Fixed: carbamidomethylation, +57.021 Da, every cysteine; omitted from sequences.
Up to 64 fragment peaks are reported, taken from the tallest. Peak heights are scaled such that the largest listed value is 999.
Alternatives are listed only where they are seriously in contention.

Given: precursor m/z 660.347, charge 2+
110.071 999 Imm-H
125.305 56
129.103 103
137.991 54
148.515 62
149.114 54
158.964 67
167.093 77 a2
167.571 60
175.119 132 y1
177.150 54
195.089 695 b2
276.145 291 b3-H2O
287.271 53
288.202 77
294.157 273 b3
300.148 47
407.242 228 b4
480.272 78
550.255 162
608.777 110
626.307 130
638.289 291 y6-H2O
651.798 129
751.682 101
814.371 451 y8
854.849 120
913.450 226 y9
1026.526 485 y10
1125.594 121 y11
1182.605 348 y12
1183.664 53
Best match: HGVLVSAGHGTER, 99%
Modified residues: none
Formula: C55H90N20O18
Share of listed intensity explained: 75%
From protein: Flavin reductase like domain-containing protein (HMPREF9195_00691, A0AA87TFD9)
Position in protein: 25-37
Observed mass: 1318.679 Da

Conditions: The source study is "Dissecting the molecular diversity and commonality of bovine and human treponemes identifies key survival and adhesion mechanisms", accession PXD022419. Recorded for this sample: material: cell pellet. The digest was prepared with trypsin. The measurements were made on Q Exactive.